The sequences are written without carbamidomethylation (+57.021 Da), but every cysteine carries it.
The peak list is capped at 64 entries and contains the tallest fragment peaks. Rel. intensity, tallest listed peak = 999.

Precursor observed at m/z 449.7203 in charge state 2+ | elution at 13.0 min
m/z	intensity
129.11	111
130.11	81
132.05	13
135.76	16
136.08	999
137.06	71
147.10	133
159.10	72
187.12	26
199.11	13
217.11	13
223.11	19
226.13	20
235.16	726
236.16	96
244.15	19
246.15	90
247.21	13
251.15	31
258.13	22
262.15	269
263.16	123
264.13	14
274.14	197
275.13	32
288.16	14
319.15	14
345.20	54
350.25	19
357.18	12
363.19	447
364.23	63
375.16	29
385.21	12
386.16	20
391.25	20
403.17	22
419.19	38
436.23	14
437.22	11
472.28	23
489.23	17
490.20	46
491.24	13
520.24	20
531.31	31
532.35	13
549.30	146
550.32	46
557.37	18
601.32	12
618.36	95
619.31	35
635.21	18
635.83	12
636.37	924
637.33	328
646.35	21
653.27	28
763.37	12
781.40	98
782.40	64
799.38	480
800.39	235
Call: VYSWTDK (very strong)
Modified residues: none; Calculated monoisotopic mass: 897.4232 Da; Share of listed intensity explained: 76%; Neutral mass: 897.426 Da; Residues the ladder does not order: none
Assignments: [(147.10, "y1"), (262.15, "y2"), (363.19, "y3"), (549.30, "y4"), (636.37, "y5"), (799.38, "y6"), (263.16, "b2"), (129.11, "y1-H2O"), (345.20, "y3-H2O"), (531.31, "y4-H2O"), (618.36, "y5-H2O"), (781.40, "y6-H2O"), (246.15, "b2-NH3"), (235.16, "a2"), (136.08, "imm(Y)"), (159.10, "imm(W)"), (364.23, "y3 isotope"), (550.32, "y4 isotope"), (800.39, "y6 isotope")]

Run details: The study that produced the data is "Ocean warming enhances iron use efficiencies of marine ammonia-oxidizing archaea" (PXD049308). Species of origin: Nitrosopumilus maritimus SCM1. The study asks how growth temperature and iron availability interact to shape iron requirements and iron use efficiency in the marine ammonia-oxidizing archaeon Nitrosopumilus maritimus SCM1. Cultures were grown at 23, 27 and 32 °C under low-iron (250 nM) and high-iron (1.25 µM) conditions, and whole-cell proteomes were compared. Sample conditions: strain: SCM1; material: whole cells; medium: trace metal clean medium with 1 mM ammonia. enzyme=trypsin. Acquisition was done on Orbitrap Fusion. Low-resolution MS/MS; allow 0.5 m/z on fragment masses.